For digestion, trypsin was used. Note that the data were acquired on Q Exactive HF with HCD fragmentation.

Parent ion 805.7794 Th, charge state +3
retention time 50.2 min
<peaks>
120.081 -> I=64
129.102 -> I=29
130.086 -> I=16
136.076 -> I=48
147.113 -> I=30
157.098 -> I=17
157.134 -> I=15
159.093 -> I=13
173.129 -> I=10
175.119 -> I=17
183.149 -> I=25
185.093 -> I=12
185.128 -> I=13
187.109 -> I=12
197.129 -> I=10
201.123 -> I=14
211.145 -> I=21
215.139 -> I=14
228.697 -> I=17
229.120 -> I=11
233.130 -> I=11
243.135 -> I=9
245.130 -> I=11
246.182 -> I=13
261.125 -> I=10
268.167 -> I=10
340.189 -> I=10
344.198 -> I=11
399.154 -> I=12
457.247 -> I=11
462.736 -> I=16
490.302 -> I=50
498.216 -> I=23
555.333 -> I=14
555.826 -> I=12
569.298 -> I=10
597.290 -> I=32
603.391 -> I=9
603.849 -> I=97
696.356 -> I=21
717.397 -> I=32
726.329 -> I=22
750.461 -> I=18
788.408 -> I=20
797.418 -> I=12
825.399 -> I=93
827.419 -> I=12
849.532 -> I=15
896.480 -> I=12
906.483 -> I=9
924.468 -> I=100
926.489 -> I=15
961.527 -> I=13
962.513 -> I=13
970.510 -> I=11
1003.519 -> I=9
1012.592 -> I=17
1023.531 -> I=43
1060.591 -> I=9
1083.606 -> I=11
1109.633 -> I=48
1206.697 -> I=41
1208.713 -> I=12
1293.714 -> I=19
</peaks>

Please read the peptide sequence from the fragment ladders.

The 3+ precursor at m/z 805.7794 corresponds to a neutral mass of 2414.316 Da.

Take water plus a proton (19.018) as the start and read the y series from the C-terminus:
y1 147.113: +128.095 = K
y2 246.182: +99.069 = V
y4 490.302: +244.120 = a gap that could be F + P, or L/I + M
y5 603.391: +113.089 = L/I
y6 750.461: +147.070 = F
y7 849.532: +99.071 = V
y8 1012.592: +163.060 = Y
y9 1109.633: +97.041 = P
y10 1206.697: +97.064 = P
y11 1293.714: +87.017 = S
Remainder from the last y ion to MH+: 1121.61 = residues not identified by this step

b fragments, read from the N-terminus, starting with one proton (1.007):
b2 197.129: +196.122 = a gap that could be P + V
b(n) 498.216: +301.087 = a gap that could be D + W
b(n) 597.290: +99.074 = V
b(n) 696.356: +99.066 = V
b(n) 825.399: +129.043 = E
b(n) 924.468: +99.069 = V
b(n) 1023.531: +99.063 = V

The complement of y 1293.714 lies 99.09 from b 1023.531: V

These steps get as far as [gap 196.122][gap 301.087]VVEVVVSPPYVFL[gap 244.120]VK, leaving the gaps open. Each L may be isoleucine.

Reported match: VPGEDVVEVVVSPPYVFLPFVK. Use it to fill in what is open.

196.122 Da is VP, whose residues add up to 196.121.
301.087 Da is GED, whose residues add up to 301.091.
244.120 Da is PF, whose residues add up to 244.121.
Total: 2414.314 Da calculated, 2414.316 Da from the precursor.

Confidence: 0.99
Peak annotations: 120.081 (F immonium) | 129.102 (y1-H2O) | 130.086 (y1-NH3) | 136.076 (Y immonium) | 147.113 (y1) | 157.098 (SP-CO internal) | 183.149 (LP-CO internal) | 185.093 (SP internal) | 187.109 (VS internal) | 197.129 (b2) | 201.123 (VE-CO internal) | 211.145 (LP internal) | 229.120 (VE internal) | 233.130 (PY-CO internal) | 245.130 (PF internal) | 246.182 (y2) | 261.125 (PY internal) | 344.198 (PFV internal) | 399.154 (PGED internal) | 457.247 (PPYV internal) | 490.302 (y4) | 498.216 (b5) | 555.333 (y9 2+) | 597.290 (b6) | 603.391 (y5) | 603.849 (y10 2+) | 696.356 (b7) | 717.397 (PPYVFL internal) | 750.461 (y6) | 825.399 (b8) | 849.532 (y7) | 924.468 (b9) | 1012.592 (y8) | 1023.531 (b10) | 1109.633 (y9) | 1206.697 (y10) | 1293.714 (y11)